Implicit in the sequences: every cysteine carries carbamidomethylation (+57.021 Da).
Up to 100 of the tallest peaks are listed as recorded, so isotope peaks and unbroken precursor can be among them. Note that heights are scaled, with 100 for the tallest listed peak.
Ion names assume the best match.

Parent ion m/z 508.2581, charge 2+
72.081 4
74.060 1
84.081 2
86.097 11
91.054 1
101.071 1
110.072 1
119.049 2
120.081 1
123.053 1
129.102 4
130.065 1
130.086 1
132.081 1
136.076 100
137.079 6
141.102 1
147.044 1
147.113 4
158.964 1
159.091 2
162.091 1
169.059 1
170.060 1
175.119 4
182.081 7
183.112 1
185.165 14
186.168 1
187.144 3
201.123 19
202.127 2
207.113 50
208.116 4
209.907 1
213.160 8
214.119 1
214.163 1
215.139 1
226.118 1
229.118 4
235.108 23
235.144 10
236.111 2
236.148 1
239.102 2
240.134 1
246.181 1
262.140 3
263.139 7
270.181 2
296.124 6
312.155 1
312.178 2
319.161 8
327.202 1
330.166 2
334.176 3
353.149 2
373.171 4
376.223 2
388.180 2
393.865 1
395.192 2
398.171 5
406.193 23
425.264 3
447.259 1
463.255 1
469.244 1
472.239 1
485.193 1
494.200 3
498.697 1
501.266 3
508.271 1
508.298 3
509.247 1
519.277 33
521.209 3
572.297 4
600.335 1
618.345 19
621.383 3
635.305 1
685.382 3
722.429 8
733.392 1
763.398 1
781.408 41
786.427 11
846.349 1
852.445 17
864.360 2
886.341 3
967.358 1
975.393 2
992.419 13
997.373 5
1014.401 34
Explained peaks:
y1: 147.113
y2: 262.140
y3: 319.161
y4: 406.193
y5: 519.277
y6: 618.345
y7: 781.408
y8: 852.445
b2: 235.108
b3: 398.171
y1-18: 129.102
y1-17: 130.086
y4-18: 388.180
y5-18: 501.266
y6-18: 600.335
y7-18: 763.398
a2: 207.113
internal LS-18: 183.112
internal VL-28: 185.165
internal LS: 201.123
internal VL: 213.160
internal YV-28: 235.144
internal YV: 263.139
internal AYV: 334.176
internal LSGD: 373.171
internal YVL: 376.223
internal AYVL: 447.259
internal YVLS: 463.255
Imm-V: 72.081
Imm-K-17: 84.081
Imm-L/I: 86.097
Imm-Y: 136.076
Imm-Y iso1: 137.079
internal VL-28 iso1: 186.168
internal LS iso1: 202.127
a2 iso1: 208.116
internal VL iso1: 214.163
b2 iso1: 236.111
internal YV-28 iso1: 236.148
Best hit: YAYVLSGDK (high)
PTMs: none
Mass error: -0.6 ppm
Intensity explained: 73%
Bonds covered: 8 of 8
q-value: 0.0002
Order taken from the database: none

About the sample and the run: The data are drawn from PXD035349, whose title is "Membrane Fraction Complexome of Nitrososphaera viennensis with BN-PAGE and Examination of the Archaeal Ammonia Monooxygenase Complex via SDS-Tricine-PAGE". The analysed material came from Nitrososphaera viennensis EN76. The study characterises the membrane protein complexes of the ammonia-oxidizing archaeon Nitrososphaera viennensis to determine the subunit composition of the ammonia monooxygenase (AMO) complex. Membrane proteins from bioreactor-grown cells were separated by blue native PAGE, and gel bands were analysed by proteomics. The main AMO band was further resolved by SDS-Tricine-PAGE, and an AmoC band was digested with trypsin, chymotrypsin or GluC to distinguish AmoC homologs. Recorded for this sample: strain: EN76; material: membrane fraction; medium: freshwater medium with ammonium chloride and pyruvate; setting: continuous bioreactor culture; extract: n-dodecyl-beta-D-maltoside solubilised membrane proteins, gel bands. Proteins were digested with trypsin. Instrument used: Q Exactive HF. The peak lists were processed by MaxQuant, which moves fragments of known charge to their 1+ m/z.